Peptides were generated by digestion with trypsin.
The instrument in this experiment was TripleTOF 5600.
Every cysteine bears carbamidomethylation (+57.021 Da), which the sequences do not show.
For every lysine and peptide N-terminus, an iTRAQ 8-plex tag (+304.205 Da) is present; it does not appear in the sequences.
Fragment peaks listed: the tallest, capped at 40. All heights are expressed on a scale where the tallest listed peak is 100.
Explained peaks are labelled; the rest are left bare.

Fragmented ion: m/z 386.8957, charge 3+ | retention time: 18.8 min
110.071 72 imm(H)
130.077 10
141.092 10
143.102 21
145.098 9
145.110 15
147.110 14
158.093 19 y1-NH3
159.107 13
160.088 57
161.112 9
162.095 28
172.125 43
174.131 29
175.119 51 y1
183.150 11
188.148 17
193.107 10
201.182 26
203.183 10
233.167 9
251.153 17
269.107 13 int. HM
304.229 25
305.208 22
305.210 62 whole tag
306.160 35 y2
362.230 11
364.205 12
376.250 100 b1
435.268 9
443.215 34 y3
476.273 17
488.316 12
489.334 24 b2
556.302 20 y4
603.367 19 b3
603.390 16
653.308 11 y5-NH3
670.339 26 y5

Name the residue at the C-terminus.
It is arginine (R).

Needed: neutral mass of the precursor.
Neutral mass: 1157.665 Da; formula: (m/z − 1.00728) × 3.

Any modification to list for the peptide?
None to report.

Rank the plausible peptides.
ALNLHMR, 99%

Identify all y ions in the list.
y1, y2, y3, y4 and y5.

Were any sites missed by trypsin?
The peptide contains none.

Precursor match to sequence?
Since the calculated m/z is 386.8955, the error works out to +0.6 ppm.

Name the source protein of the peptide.
D-glutamate cyclase, mitochondrial (Dglucy, Q8BH86), residues 380 to 386.